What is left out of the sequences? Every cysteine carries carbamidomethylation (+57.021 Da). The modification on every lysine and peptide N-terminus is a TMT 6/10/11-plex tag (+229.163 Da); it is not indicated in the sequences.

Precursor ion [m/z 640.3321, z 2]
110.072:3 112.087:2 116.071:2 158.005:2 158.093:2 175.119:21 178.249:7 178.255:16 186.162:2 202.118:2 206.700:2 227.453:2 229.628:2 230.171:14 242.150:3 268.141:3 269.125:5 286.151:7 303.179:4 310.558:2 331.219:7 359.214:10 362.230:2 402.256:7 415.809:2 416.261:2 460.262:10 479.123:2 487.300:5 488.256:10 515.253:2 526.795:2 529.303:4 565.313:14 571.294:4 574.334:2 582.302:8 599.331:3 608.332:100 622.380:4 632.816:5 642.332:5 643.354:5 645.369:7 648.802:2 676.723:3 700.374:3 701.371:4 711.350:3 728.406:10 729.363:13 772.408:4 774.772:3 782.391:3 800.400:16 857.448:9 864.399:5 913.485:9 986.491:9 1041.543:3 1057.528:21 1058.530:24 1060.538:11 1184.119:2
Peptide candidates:
  EEM[+15.9949]ASAIQR: very strong
Modifications: oxidation on M3 | Matched intensity: 57% | Backbone bonds with an ion: 8 of 8 | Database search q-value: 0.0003 | Source protein: DUF2164 domain-containing protein (Dhaf_0278, B8G0S7) | Organism: Desulfitobacterium hafniense | Neutral mass: 1278.650 Da | Order not fixed by the main ion series: none
Identified fragments: 112.087 (imm R-NH3); 158.093 (y(1)-NH3); 175.119 (y(1)); 230.171 (tag ion); 286.151 (y(2)-NH3); 303.179 (y(2)); 331.219 (a(1)); 359.214 (b(1)); 416.261 (y(3)); 460.262 (a(2)); 487.300 (y(4)); 488.256 (b(2)); 571.294 (b(3)-CH4SO); 574.334 (y(5)); 608.332 (precursor-CH4SO^2); 642.332 (b(4)-CH4SO); 645.369 (y(6)); 728.406 (y(7)-CH4SO); 729.363 (b(5)-CH4SO); 800.400 (b(6)-CH4SO); 857.448 (y(8)-CH4SO); 864.399 (b(6)); 913.485 (b(7)-CH4SO); 1041.543 (b(8)-CH4SO)

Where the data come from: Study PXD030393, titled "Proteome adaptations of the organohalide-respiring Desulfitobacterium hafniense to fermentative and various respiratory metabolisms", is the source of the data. The sample was sourced from Desulfitobacterium hafniense DCB-2. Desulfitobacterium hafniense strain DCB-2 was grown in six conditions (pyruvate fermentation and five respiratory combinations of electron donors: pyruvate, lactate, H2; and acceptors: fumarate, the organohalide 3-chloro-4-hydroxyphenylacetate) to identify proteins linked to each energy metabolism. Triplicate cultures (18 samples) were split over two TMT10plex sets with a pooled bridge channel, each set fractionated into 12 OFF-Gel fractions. Sample details: strain: DCB-2; material: cells; extract: OFF-Gel peptide fraction; fraction: 01. Protease used: trypsin. Fragmentation was carried out by HCD, with Orbitrap Fusion Lumos as the instrument.